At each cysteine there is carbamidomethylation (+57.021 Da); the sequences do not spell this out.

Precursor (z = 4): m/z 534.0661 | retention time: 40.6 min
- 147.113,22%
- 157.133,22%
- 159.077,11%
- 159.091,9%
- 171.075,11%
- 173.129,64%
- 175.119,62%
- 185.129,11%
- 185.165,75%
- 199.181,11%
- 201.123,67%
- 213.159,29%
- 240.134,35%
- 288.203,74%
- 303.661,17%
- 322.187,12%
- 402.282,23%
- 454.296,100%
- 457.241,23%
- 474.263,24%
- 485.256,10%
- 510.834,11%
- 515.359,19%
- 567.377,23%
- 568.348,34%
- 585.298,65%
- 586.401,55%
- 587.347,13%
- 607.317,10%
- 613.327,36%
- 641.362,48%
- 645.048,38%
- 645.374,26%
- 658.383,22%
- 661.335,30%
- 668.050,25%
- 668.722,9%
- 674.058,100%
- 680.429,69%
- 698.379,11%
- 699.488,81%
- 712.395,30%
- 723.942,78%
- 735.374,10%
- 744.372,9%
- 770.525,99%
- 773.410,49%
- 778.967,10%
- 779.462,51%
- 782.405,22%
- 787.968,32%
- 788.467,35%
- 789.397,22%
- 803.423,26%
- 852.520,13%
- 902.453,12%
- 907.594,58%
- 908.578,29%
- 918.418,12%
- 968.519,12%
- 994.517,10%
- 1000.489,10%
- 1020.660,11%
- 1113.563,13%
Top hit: ISTEKQSPELIHALAIVKR
Confidence in the match: 99%
Close rivals: n/a
Modifications: none; Elemental formula: C95H165N27O28; Calculated mass: 2132.2317 Da; Intensity explained: 62%; Bonds covered: 15 of 18; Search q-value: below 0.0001; Precursor neutral mass: 2132.235 Da; Stretches of unproven order: T3-E4, P8-E9, V17-K18
Assignments: y1 175.119, y3 402.282, y4 515.359, y5 586.401, y6 699.488, y7 770.525, y8 907.594, y8^2+ 454.296, y9 1020.660, y9^2+ 510.834, y10^2+ 567.377, y12^2+ 680.429, y13^2+ 723.942, y14^2+ 787.968, y15^3+ 568.348, y17^3+ 645.048, y18^3+ 674.058, b2 201.123, b9 1000.489, b10 1113.563, y14-H2O^2+ 778.967, y14-NH3^2+ 779.462, a2 173.129, internal AL-CO 157.133, internal AL 185.129, internal IV-CO 185.165, internal IV 213.159, internal IHA 322.187, y14^2+ iso1 788.467
Further peaks fit a co-eluting peptide: NKLNDLEDALQQAK (3+), giving y1 147.113, y4 474.263, b5 585.298, y5 587.347, y6 658.383, b6 698.379, y7 773.410, y8 902.453

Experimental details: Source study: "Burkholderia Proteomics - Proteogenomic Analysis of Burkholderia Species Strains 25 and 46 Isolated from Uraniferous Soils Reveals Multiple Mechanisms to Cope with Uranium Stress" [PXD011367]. Taxon: Burkholderia sp. H5.7(2011). Experimental condition: strain: SRS-46; genome: SAMN08567954; material: cells; treatment: uranyl nitrate; dose: 1000 µM uranium; time: 1 day; medium: 4 M medium with 0.04% yeast extract. The digesting enzyme was trypsin. Measurements were performed with Q Exactive as the instrument.